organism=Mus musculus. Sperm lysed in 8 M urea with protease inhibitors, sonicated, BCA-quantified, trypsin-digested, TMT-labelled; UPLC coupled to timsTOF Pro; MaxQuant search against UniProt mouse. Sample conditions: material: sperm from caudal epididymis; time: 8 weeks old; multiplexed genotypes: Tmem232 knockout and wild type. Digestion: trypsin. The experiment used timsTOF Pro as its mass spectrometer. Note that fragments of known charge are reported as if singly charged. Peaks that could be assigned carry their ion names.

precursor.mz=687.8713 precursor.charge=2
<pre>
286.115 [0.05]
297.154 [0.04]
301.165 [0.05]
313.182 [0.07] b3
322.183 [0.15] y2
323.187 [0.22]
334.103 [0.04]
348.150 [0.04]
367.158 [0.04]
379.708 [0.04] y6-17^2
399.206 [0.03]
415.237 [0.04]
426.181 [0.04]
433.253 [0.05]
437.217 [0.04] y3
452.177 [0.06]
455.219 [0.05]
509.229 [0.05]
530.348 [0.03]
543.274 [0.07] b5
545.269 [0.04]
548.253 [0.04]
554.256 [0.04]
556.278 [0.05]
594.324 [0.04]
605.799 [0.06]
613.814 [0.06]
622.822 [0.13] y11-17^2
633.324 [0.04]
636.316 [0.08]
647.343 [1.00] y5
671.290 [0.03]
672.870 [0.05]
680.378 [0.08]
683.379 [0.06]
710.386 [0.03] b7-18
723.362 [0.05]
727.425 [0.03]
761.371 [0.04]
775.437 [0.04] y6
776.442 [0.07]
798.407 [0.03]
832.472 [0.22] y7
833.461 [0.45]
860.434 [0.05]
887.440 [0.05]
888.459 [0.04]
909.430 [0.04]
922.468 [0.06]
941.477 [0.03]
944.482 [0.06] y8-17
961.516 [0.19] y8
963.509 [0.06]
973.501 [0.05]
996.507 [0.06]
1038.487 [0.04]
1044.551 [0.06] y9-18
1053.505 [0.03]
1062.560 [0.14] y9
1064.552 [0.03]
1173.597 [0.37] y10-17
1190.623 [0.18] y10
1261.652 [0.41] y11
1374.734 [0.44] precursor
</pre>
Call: IAQTEGKPLDFR (99%)
Formula: C61H99N17O19; Monoisotopic mass: 1373.7303 Da; Error: -1.6 ppm; Matched intensity: 57%; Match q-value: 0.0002; Protein match: Serine protease 55 (Prss55, Q14BX2); Observed mass: 1373.728 Da; Order taken from the database: P8-L9, F11-R12